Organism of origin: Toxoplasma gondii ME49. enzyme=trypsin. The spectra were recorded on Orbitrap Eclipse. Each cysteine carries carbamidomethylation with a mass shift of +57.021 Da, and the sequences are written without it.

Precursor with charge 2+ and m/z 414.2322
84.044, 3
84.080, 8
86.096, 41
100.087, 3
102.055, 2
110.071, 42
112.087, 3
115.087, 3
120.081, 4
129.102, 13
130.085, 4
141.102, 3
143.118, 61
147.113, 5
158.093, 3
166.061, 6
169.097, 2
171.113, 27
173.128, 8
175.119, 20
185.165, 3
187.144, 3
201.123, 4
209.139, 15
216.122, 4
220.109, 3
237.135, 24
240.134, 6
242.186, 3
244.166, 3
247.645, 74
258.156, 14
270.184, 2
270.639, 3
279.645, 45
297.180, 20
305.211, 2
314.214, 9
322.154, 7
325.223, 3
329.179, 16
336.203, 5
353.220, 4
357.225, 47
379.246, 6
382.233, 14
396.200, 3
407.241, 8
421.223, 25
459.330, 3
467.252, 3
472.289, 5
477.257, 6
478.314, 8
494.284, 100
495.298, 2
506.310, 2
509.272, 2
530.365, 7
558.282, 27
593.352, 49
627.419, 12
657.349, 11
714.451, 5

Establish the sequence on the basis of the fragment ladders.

Precursor record: m/z 414.2322 | charge 2+ | neutral mass 826.450 Da.

y series, read from the C-terminus, beginning at water plus a proton (19.018):
y1 175.119: +156.101 = R
y2 322.154: +147.035 = M(+15.99)
y3 421.223: +99.069 = V
y4 558.282: +137.059 = H
y5 657.349: +99.067 = V
From the final y ion to the whole peptide (MH+): 170.11 = a gap that may be A + V, or G + L/I (this step gives no order)

b ions read from the N-terminal end; the starting point is a proton (1.007):
b2 171.113: +170.106 = a gap that may be A + V, or G + L/I (this step gives no order)
b3 270.184: +99.071 = V
b4 407.241: +137.057 = H
b5 506.310: +99.069 = V
Subtract the last b ion from the whole peptide (MH+, less water): 303.14 = a gap that may be M(+15.99) + R (this step gives no order)

What the steps support is [gap 170.106]VHVM[+15.9949]R; they leave the rest open.

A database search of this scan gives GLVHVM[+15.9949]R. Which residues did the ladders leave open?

The gap of 170.106 is GL, calculated 170.106.
The whole peptide comes to 826.448 Da, against 826.450 measured.

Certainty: near certain, 99%
Assignments:
- y4-CH4SO, 494.284
- y4-CH4SO(2+), 247.645
- a2, 143.118
- y5-CH4SO, 593.352
- y3-CH4SO, 357.225
- y4(2+), 279.645
- immonium H, 110.071
- immonium L/I, 86.096
- y4, 558.282
- b2, 171.113
- y3, 421.223
- y1, 175.119
- y5-CH4SO(2+), 297.180
- y5(2+), 329.179
- p-CH4SO(2+), 382.233
- y2-CH4SO, 258.156
- y5, 657.349
- a5, 478.314
- b4, 407.241
- y2, 322.154
- a4, 379.246
- int(VHV), 336.203
- immonium R-NH3, 112.087
- y1-NH3, 158.093
- a3, 242.186
- b5, 506.310
- b3, 270.184